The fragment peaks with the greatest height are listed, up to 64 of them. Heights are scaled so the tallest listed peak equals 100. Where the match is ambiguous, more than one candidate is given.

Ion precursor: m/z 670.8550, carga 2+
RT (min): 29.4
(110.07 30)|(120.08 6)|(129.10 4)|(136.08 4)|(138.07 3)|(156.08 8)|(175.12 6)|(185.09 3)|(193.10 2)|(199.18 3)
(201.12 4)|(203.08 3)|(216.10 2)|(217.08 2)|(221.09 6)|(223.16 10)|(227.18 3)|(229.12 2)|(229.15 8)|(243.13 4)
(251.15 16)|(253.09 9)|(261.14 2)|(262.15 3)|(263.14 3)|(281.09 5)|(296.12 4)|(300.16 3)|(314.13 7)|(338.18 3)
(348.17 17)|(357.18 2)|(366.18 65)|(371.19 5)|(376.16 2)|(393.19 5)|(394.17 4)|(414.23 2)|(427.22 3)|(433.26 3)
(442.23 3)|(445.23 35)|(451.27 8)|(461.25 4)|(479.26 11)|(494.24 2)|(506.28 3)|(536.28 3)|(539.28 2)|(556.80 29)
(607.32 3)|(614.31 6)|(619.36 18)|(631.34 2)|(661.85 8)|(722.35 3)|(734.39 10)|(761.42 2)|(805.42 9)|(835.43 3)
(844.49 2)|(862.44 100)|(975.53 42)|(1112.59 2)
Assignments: 110.07 [immonium H], 175.12 [y1], 199.18 [internal LI-CO], 201.12 [a2], 223.16 [internal HL-CO], 227.18 [internal LI], 229.12 [b2], 251.15 [internal HL], 253.09 [internal DH], 262.15 [y2], 300.16 [internal ADL], 338.18 [a3], 348.17 [b3-H2O], 357.18 [internal LGAD], 366.18 [b3], 376.16 [y3-NH3], 393.19 [y3], 451.27 [a4], 461.25 [b4-H2O], 479.26 [b4], 506.28 [y4], 536.28 [b5], 556.80 [y10^2+], 607.32 [b6], 614.31 [y11^2+], 619.36 [y5], 661.85 [prec-H2O^2+], 722.35 [b7], 734.39 [y6], 805.42 [y7], 835.43 [b8], 862.44 [y8], 975.53 [y9], 1112.59 [y10]
ID: LDHLGADLIMSR (99%)
Theoretical neutral mass: 1339.6918 Da; Mass error: +2.7 ppm; Matched intensity: 76%; From protein: Succinate dehydrogenase flavoprotein subunit (sdhA, A0AAN5KTJ4); Taxon: Legionella pneumophila; Observed mass: 1339.695 Da

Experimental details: The specimen is from Legionella pneumophila. The proteins were cleaved with trypsin. The spectra come from Q Exactive, and fragmentation was by HCD.